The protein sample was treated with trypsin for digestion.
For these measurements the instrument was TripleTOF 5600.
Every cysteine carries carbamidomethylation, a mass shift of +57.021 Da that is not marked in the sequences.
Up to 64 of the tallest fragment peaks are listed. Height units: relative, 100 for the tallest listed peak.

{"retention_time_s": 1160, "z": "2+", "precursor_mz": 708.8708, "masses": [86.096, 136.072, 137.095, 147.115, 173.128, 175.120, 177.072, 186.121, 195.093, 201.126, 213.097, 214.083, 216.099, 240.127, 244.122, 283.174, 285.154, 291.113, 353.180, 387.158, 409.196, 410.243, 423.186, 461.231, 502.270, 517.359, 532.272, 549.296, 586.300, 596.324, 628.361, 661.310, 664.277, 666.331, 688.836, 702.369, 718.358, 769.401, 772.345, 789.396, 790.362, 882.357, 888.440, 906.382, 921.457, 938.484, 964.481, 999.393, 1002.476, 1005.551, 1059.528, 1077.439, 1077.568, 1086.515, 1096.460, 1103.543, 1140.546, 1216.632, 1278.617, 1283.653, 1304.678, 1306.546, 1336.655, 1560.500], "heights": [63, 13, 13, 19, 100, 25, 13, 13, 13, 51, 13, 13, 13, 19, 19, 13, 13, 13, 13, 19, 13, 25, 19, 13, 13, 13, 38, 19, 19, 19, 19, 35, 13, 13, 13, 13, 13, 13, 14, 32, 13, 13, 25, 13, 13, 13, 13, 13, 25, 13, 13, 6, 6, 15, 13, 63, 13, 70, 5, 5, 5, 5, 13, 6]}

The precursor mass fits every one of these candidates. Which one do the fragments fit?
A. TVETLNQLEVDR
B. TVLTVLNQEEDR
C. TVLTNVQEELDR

C
Series b and y, matched ions: 3 for A, 5 for B and 9 for C.

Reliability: 99%
Fragment assignments: {"86.096": "Imm-L/I", "173.128": "a_2+", "175.120": "y_1+", "201.126": "b_2+", "216.099": "TN internal", "532.272": "y_4+", "628.361": "b_6+", "661.310": "y_5+", "772.345": "y_6-NH3+", "888.440": "y_7+", "1002.476": "y_8+", "1086.515": "y_9-NH3+", "1103.543": "y_9+", "1216.632": "y_10+"}